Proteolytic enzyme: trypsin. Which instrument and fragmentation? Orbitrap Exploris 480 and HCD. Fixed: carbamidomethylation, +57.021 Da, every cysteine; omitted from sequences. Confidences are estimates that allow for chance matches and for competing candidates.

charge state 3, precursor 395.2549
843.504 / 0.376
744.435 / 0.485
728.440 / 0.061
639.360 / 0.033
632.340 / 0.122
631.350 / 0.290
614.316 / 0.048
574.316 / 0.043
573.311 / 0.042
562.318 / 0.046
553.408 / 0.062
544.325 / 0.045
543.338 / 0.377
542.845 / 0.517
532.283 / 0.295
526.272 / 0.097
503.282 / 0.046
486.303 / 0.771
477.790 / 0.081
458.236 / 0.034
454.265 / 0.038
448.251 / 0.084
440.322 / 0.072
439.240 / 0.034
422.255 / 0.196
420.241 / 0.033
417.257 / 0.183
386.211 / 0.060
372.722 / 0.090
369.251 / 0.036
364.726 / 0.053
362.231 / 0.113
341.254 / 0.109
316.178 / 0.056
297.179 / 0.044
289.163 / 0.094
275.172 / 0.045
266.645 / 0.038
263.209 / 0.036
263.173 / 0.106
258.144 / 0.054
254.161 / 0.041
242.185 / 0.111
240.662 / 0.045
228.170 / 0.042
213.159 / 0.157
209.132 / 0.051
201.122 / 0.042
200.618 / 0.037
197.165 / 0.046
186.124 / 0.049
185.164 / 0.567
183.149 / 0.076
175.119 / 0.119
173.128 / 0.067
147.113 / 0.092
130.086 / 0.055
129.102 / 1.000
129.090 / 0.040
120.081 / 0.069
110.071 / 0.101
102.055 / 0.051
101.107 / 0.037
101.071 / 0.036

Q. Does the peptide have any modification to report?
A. No modifications to list.

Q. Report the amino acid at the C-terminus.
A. R, arginine.

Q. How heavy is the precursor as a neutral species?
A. Using (m/z − 1.00728) × 3, the mass is 1182.743 Da.

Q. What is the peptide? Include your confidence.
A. VLKVLVDKNR
Probability correct: 99%
Other possibilities: none close

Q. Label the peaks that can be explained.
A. imm. K (101.107), y1 (175.119), a2 (185.164), y3-NH3²⁺ (200.618), y3²⁺ (209.132), b2 (213.159), int(KV) (228.170), int(LK) (242.185), y4²⁺ (266.645), y2 (289.163), y5²⁺ (316.178), b3 (341.254), y9³⁺ (362.231), y6²⁺ (372.722), y3 (417.257), y7²⁺ (422.255), b4 (440.322), y8-NH3²⁺ (477.790), y8²⁺ (486.303), y4 (532.283), y9²⁺ (542.845), b5 (553.408), y5 (631.350), y6 (744.435), y7 (843.504)